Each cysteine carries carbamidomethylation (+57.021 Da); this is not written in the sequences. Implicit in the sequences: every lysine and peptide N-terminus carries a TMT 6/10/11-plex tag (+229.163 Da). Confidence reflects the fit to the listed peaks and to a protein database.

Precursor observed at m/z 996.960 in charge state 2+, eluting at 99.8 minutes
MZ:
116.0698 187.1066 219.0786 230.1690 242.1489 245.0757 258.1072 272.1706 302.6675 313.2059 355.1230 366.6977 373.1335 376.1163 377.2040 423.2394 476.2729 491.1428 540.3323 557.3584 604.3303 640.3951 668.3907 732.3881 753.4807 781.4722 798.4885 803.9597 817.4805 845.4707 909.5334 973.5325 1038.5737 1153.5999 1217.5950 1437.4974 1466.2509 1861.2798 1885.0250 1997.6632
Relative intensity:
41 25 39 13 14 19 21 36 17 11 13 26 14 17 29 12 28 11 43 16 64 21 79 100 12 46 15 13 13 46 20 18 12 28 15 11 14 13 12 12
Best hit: M[+15.9949]VQQLQEDVDMEDAP
Confidence in the match: 99%
Modifications: oxidation on M1
Formula: C79[13C]4H134N19[15N]O32S2
Theoretical neutral mass: 1991.9019 Da
Bond coverage: 9 of 14
Protein: Probable ribosome biogenesis protein RLP24 (RSL24D1, Q9UHA3)
Measured neutral mass: 1991.905 Da
Residues the ladder does not order: E7-D8, V9-D13
Assignments: 732.3881 -> b4, 668.3907 -> b4-CH4SO, 604.3303 -> b3, 781.4722 -> b5-CH4SO, 845.4707 -> b5, 540.3323 -> b3-CH4SO, 116.0698 -> y1, 377.2040 -> b1, 476.2729 -> b2, 1153.5999 -> b8-CH4SO, 187.1066 -> y2, 909.5334 -> b6-CH4SO, 973.5325 -> b6, 376.1163 -> int(DME), 1217.5950 -> b8, 373.1335 -> int(QED), 355.1230 -> int(QED-H2O), 230.1690 -> intact tag, 817.4805 -> a5, 1038.5737 -> b7-CH4SO, 491.1428 -> int(DMED)

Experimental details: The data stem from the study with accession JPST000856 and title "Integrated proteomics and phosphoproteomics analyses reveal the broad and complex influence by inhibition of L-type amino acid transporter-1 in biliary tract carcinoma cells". Taxon: Homo sapiens. Experimental condition: strain: KKU-100; material: biliary tract cancer cells; extract: whole proteome. The digesting enzyme was trypsin. Instrument of acquisition: Q Exactive.